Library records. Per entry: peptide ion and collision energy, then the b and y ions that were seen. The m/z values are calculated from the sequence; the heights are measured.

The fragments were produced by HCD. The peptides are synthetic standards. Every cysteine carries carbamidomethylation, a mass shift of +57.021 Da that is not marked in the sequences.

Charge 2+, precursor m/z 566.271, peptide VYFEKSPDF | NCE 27
166.086	180	y1
263.139	390	b2
281.113	30	y2
378.166	120	y3
410.207	30	b3
435.206	90	y7++
465.198	120	y4
516.737	80	y8++
539.250	20	b4
593.293	160	y5
722.336	250	y6
754.377	40	b6
869.404	999	y7
966.457	60	b8
1032.467	160	y8

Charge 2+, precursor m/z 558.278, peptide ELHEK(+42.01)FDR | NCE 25
175.119	120	y1
243.134	30	b2
290.146	20	y2
380.193	110	b3
437.214	999	y3
493.756	170	y7++
509.235	40	b4
607.320	130	y4
679.341	20	b5
736.362	270	y5
873.421	130	y6
941.436	60	b7

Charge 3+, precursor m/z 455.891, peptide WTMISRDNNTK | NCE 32
147.113	383	y1
248.160	266	y2
288.134	83	b2
362.203	50	y3
417.707	216	y7++
474.249	566	y8++
476.246	150	y4
539.769	782	y9++
590.293	999	y10++
610.280	200	b10++
747.374	33	y6
834.406	350	y7
947.490	333	y8
1078.531	33	y9

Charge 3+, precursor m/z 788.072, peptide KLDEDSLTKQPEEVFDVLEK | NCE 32
147.113	210	y1
242.186	90	b2
276.155	220	y2
302.171	10	y5++
357.213	70	b3
389.239	200	y3
486.256	40	b4
488.308	240	y4
515.774	30	b9++
579.804	370	b10++
601.283	110	b5
602.808	480	y10++
628.330	30	b11++
688.315	60	b6
692.851	40	b12++
730.885	40	y12++
750.403	270	y6
757.373	70	b13++
781.409	30	y13++
801.399	230	b7
806.907	40	b14++
849.472	200	y7
880.441	30	b15++
881.467	50	y15++
902.447	300	b8
937.955	200	b16++
938.981	140	y16++
978.514	230	y8
987.489	60	b17++
1003.502	50	y17++
1030.542	480	b9
1044.031	20	b18++
1061.015	140	y18++
1107.557	160	y9
1108.552	90	b19++
1117.557	100	y19++
1158.600	190	b10
1204.610	999	y10
1332.668	50	y11
1460.763	30	y12

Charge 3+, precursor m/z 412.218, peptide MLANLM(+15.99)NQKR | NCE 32
175.119	999	y1
245.132	220	b2
273.161	50	y4++
303.214	230	y2
316.169	30	b3
346.679	200	y5++
403.221	490	y6++
431.272	210	y3
460.243	739	y7++
495.761	739	y8++
545.315	789	y4
552.303	240	y9++
692.351	519	y5
805.435	250	y6
919.478	140	y7
990.515	30	y8

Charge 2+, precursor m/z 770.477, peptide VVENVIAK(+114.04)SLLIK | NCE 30
147.113	170	y1
199.144	350	b2
260.197	180	y2
328.187	100	b3
373.281	90	y3
442.230	380	b4
486.365	60	y4
500.332	40	y8++
541.298	290	b5
549.866	30	y9++
573.397	200	y5
606.887	70	y10++
654.382	70	b6
671.409	180	y11++
720.943	60	y12++
725.419	20	b7
815.535	250	y6
886.572	699	y7
967.557	20	b8
999.656	999	y8
1098.724	180	y9
1212.767	200	y10
1280.757	20	b11
1341.810	240	y11
1393.841	20	b12

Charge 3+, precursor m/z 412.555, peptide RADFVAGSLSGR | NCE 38
175.119	250	y1
232.140	50	y2
319.172	360	y3
343.172	999	b3
432.257	140	y4
490.241	719	b4
504.759	20	y10++
519.289	130	y5
576.310	320	y6
589.309	270	b5
647.347	240	y7
660.346	40	b6
717.368	30	b7
804.400	20	b8

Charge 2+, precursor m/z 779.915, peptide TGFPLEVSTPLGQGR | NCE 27
159.076	20	b2
232.140	30	y2
306.145	60	b3
403.198	30	b4
417.220	30	y4
516.282	30	b5
627.357	999	y6
645.324	70	b6
700.880	120	y13++
728.405	120	y7
729.391	20	y14++
744.393	60	b7
815.437	400	y8
914.505	260	y9
1043.548	200	y10
1156.632	70	y11
1253.685	160	y12

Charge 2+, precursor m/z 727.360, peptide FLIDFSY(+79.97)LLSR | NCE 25
175.119	70	y1
261.160	829	b2
262.151	90	y2
483.228	80	y7++
489.271	70	b4
597.284	190	y9++
731.349	170	y5
818.381	420	y6
965.449	320	y7
1080.476	999	y8
1193.560	659	y9
1306.644	60	y10

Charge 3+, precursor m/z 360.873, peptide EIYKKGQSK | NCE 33
147.113	440	y1
234.145	339	y2
338.211	220	y6++
419.225	830	y4
419.743	423	y7++
467.753	102	b8++
547.320	999	y5
675.415	322	y6

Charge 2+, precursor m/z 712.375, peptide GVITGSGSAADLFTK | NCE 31
147.113	90	y1
157.097	190	b2
248.160	150	y2
270.181	290	b3
371.229	200	b4
395.229	220	y3
426.727	10	y8++
428.250	30	b5
508.313	250	y4
515.282	20	b6
577.788	60	y12++
623.340	140	y5
634.330	40	y13++
694.377	220	y6
765.414	200	y7
852.446	190	y8
909.468	460	y9
996.500	390	y10
1053.521	999	y11
1154.569	939	y12
1267.653	90	y13

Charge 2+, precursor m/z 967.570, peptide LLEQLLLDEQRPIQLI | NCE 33
132.102	80	y1
227.175	300	b2
245.186	60	y2
356.218	180	b3
373.245	100	y3
484.277	320	b4
583.381	60	y5
597.361	270	b5
710.445	130	b6
739.482	90	y6
996.584	360	y8
1111.611	999	y9
1224.695	709	y10
1337.779	529	y11
1450.863	120	y12

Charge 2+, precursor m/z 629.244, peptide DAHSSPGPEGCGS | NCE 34
106.050	420	y1
163.071	380	y2
323.102	400	y3
324.130	250	b3
375.164	170	b8++
380.123	310	y4
411.162	200	b4
439.686	659	b9++
468.196	609	b10++
498.194	919	b5
606.219	340	y6
652.269	999	b7
760.293	779	y8
878.364	889	b9
935.385	509	b10
1095.416	220	b11